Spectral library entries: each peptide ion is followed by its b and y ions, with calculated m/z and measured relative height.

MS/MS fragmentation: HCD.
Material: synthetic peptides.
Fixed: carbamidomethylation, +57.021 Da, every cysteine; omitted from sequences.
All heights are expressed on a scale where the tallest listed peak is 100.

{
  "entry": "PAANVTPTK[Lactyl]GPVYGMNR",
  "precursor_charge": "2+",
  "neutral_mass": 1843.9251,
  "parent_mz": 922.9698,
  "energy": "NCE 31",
  "productMz": [169.097, 175.119, 240.134, 289.162, 354.177, 453.246, 477.224, 505.269, 547.277, 554.293, 597.800, 640.287, 646.327, 651.346, 696.851, 739.356, 752.394, 836.408, 874.443, 893.430, 1009.531, 1093.546, 1194.594, 1205.652, 1291.646, 1392.694, 1491.762, 1556.778, 1605.805, 1676.842],
  "relInt": [21, 14, 27, 3, 60, 36, 13, 2, 1, 17, 1, 8, 18, 1, 4, 2, 1, 8, 2, 25, 1, 6, 6, 1, 100, 35, 7, 1, 4, 2],
  "ann": ["b2", "y1", "b3", "y2", "b4", "b5", "y4", "b10++", "y9++", "b6", "y10++", "y5", "y11++", "b7", "y12++", "y6", "b8", "y7", "y16++", "y8", "b10", "y9", "y10", "b12", "y11", "y12", "y13", "b15", "y14", "y15"]
}

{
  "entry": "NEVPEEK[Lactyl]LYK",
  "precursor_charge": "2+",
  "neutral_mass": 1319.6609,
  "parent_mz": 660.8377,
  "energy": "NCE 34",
  "productMz": [147.113, 244.093, 310.176, 343.161, 423.260, 489.761, 506.253, 539.295, 623.376, 752.419, 881.461, 978.514, 1077.583],
  "relInt": [13, 91, 6, 35, 6, 19, 1, 2, 9, 9, 7, 100, 13],
  "ann": ["y1", "b2", "y2", "b3", "y3", "y7++", "b8++", "y8++", "y4", "y5", "y6", "y7", "y8"]
}

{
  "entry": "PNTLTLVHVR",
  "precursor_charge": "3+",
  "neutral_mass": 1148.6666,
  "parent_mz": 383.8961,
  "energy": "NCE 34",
  "productMz": [175.119, 206.127, 212.103, 255.661, 274.187, 312.203, 313.151, 362.727, 411.246, 426.235, 510.315, 527.282, 623.399, 724.446, 837.531],
  "relInt": [77, 33, 34, 11, 36, 2, 30, 6, 100, 5, 72, 4, 52, 88, 29],
  "ann": ["y1", "y3++", "b2", "y4++", "y2", "y5++", "b3", "y6++", "y3", "b4", "y4", "b5", "y5", "y6", "y7"]
}

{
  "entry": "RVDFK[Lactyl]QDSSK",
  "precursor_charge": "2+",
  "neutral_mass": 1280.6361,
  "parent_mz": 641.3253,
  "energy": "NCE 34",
  "productMz": [147.113, 234.145, 256.177, 321.177, 359.698, 371.204, 423.727, 436.204, 481.241, 518.272, 564.262, 718.388, 764.378, 846.447, 911.447, 961.474, 1026.474, 1048.506, 1125.542, 1135.538],
  "relInt": [41, 38, 7, 54, 10, 50, 3, 16, 5, 14, 8, 41, 6, 28, 17, 100, 3, 29, 4, 26],
  "ann": ["y1", "y2", "b2", "y3", "b5++", "b3", "b6++", "y4", "b7++", "b4", "y5", "b5", "y6", "b6", "y7", "b7", "y8", "b8", "y9", "b9"]
}